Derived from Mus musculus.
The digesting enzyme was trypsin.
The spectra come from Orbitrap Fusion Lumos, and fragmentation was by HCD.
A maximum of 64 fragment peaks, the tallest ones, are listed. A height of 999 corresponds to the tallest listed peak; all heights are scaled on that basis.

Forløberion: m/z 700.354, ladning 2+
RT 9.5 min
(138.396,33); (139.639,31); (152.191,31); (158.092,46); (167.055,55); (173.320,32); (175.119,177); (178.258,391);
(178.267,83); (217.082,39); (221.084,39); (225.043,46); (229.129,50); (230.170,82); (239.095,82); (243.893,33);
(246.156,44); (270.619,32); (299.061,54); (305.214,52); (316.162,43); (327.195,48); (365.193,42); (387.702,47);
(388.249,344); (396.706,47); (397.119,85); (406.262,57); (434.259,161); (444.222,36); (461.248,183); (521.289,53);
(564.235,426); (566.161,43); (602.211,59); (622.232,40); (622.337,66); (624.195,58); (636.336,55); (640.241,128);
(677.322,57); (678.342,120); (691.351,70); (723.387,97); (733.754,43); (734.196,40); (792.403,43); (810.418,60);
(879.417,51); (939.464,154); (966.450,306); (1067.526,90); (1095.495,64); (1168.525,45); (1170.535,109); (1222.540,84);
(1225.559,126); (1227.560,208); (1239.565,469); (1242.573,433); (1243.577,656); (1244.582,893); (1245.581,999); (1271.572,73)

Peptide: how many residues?
A total of 10 residues.

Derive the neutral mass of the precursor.
Taking the proton mass 1.00728 off the m/z and then multiplying by 2 gives 1398.693 Da.

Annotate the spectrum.
y1-NH3 at 158.09, y1 at 175.12, y2-NH3 at 229.13, y2 at 246.16, tag ion at 305.21, y3-NH3 at 316.16, a1 at 406.26, b1 at 434.26, y4-NH3 at 444.22, y4 at 461.25, b2 at 521.29, b3 at 622.34, y6 at 677.32, p-H2O++ at 691.35, b4 at 723.39, b5-H2O at 792.40, b5 at 810.42, y8 at 879.42, b6 at 939.46, y9 at 966.45, b7 at 1067.53

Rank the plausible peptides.
(tmtpro)-ESTTSEQSAR
Certainty: near certain

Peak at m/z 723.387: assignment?
m/z 723.387 is identified as b4, representing the first 4 residues (ESTT), charge 1+.